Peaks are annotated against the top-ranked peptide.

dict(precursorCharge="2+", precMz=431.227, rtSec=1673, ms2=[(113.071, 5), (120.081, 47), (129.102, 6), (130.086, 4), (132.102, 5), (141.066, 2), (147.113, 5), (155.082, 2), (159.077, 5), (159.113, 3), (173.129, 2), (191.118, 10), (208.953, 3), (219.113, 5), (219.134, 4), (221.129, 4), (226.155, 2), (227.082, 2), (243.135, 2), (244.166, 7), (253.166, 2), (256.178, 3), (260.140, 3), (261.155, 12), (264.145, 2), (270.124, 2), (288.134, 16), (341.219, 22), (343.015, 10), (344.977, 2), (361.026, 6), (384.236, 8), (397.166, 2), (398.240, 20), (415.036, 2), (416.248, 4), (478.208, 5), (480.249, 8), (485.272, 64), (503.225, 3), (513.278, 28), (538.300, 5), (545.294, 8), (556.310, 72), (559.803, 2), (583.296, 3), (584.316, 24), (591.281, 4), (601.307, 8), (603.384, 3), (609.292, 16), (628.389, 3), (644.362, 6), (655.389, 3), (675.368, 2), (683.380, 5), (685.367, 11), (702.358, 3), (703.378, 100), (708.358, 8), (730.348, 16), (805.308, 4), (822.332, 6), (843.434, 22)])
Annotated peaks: 120.081 = imm F; 129.102 = y1-18; 130.086 = y1-17; 141.066 = b2-18; 147.113 = y1; 155.082 = internal GP; 159.077 = b2; 191.118 = internal FA-28; 219.113 = internal FA; 226.155 = y2-18; 244.166 = y2; 288.134 = b3-18; 341.219 = y3; 398.240 = y4; 485.272 = y5; 503.225 = b6-18; 538.300 = y6-18; 556.310 = y6; 685.367 = y7-18; 703.378 = y7
Putative IDs: {"GTFASGPPK": "99%"}
Mods: none
Chemical formula: C39H60N10O12
Calculated monoisotopic mass: 860.4392 Da
Share of listed intensity explained: 60%
Backbone bonds with an ion: 7 of 8
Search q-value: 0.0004
Protein match: ADP-ribosylation factor GTPase-activating protein 2 (ARFGAP2, Q8N6H7)
Residues: 349-357
Observed mass: 860.439 Da
Residues the ladder does not order: G1-T2
Likely interfering peptide: RVQEAVESM(ox)VK (3+, m/z 431.23): 256.178 = b2; 384.236 = b3; 480.249 = y4; 513.278 = b4; 584.316 = b5; 609.292 = y5; 683.380 = b6; 708.358 = y6

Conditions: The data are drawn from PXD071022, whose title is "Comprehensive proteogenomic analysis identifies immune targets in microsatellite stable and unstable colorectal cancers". The sample under study is from Homo sapiens. Recorded for this sample: material: primary tumor tissue (colon); clinical group: colorectal adenocarcinoma; extract: HLA class I peptides (W6/32 immunoprecipitation). Peptides analyzed as is, no protease digest. Instrument used: Orbitrap Ascend.